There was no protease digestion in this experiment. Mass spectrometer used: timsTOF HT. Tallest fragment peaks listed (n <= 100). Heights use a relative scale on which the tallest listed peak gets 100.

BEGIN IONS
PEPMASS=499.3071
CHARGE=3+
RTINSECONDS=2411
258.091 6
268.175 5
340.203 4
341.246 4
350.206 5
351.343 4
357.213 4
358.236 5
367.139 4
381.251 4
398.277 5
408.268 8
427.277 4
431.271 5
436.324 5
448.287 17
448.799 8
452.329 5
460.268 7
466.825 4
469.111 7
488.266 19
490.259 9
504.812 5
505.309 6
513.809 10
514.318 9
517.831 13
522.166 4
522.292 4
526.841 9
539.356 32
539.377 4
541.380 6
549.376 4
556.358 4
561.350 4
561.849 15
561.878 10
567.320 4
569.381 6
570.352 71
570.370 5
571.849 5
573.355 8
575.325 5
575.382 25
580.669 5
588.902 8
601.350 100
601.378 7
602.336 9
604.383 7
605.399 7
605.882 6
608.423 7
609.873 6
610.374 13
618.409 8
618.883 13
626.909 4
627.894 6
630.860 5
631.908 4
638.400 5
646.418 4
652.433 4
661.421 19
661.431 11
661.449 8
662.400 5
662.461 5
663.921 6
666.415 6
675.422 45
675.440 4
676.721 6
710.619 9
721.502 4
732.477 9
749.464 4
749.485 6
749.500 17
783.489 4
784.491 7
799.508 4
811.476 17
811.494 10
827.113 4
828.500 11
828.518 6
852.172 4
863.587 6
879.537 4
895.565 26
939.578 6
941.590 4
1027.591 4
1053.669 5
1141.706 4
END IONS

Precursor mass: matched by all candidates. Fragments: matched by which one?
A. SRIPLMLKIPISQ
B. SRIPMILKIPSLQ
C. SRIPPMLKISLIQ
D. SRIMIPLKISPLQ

D, which is SRIMIPLKISPLQ.

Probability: 99%
Ions assigned:
340.203 → b3-NH3
357.213 → y3
448.287 → y8++
460.268 → a4
488.266 → b4
514.318 → internal RIMI
517.831 → b9-H2O++
526.841 → b9++
539.356 → internal PLKIS
561.350 → b10-H2O++
561.849 → b10-NH3++
570.352 → b10++
573.355 → a5
601.350 → b5
609.873 → b11-H2O++
610.374 → b11-NH3++
618.883 → b11++
666.415 → b12-H2O++
675.422 → b12++
783.489 → a7
811.494 → b7
895.565 → y8
939.578 → b8